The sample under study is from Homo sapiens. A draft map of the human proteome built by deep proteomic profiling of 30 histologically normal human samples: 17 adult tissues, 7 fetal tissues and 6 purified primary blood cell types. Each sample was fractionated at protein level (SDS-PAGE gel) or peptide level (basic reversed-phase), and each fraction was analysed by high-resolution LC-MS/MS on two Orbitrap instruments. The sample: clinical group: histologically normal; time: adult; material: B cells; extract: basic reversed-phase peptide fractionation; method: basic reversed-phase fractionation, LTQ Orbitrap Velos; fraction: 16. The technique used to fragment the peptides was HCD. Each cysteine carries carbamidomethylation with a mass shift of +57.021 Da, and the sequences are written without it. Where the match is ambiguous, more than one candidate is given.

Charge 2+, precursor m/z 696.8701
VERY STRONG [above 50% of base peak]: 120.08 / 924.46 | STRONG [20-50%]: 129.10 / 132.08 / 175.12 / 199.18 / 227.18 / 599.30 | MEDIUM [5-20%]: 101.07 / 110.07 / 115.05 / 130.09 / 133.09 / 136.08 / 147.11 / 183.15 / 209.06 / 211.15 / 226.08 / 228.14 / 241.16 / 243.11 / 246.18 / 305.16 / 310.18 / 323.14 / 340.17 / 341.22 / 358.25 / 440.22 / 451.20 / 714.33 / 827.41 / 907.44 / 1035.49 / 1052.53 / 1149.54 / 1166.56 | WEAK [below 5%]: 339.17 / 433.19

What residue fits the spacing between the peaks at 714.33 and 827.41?
The separation is 113.08, consistent with leucine or isoleucine (L/I) at residue mass 113.08.

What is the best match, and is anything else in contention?
ILNQPLDNYFR
Posterior probability: 99%

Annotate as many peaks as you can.
175.12 is y1, 599.30 is y4, 714.33 is y5, 827.41 is y6, 924.46 is y7, 1052.53 is y8, 1166.56 is y9, 227.18 is b2, 341.22 is b3, 305.16 is y2-17, 907.44 is y7-17, 1035.49 is y8-17, 1149.54 is y9-17, 199.18 is a2, 183.15 is int. PL-28, 211.15 is int. PL, 228.14 is int. LN, 243.11 is int. NQ, 440.22 is int. PLDN, 101.07 is immonium Q, 120.08 is immonium F, 136.08 is immonium Y